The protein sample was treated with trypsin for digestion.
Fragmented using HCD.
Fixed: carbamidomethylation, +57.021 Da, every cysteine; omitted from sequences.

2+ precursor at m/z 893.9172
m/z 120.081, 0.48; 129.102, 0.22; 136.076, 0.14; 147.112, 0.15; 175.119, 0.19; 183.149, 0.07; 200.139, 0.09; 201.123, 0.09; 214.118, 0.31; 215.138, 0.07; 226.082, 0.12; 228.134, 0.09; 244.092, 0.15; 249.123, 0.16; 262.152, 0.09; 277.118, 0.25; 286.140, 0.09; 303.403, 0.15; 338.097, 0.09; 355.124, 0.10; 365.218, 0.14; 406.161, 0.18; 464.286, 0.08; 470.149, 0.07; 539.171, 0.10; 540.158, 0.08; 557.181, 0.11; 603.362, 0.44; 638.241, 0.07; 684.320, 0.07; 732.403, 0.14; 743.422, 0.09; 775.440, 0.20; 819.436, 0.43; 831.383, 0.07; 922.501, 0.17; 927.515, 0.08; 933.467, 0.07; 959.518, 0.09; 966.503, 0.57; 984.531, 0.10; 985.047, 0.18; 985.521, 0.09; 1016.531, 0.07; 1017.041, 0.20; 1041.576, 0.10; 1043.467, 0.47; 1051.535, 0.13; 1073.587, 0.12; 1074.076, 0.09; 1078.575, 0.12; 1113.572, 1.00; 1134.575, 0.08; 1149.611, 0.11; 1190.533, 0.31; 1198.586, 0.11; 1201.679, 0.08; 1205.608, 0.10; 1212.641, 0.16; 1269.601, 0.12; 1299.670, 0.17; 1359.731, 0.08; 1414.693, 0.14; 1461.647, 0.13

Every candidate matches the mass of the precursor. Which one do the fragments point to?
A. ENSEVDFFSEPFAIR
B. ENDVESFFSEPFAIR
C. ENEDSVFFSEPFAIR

Answer: C
Matched b and y ions: 7 for A, 7 for B and 10 for C.

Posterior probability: 99%
Assigned peaks: 175.12 [y(1) +R] | 603.36 [y(5)] | 732.40 [y(6) +E] | 819.44 [y(7) +S] | 966.50 [y(8) +F] | 1113.57 [y(9) +F] | 1212.64 [y(10) +V] | 1299.67 [y(11) +S] | 1414.69 [y(12) +D] | 244.09 [b(2) +EN] | 226.08 [b(2)-H2O] | 355.12 [b(3)-H2O] | 470.15 [b(4)-H2O] | 557.18 [b(5)-H2O] | 120.08 [F immonium]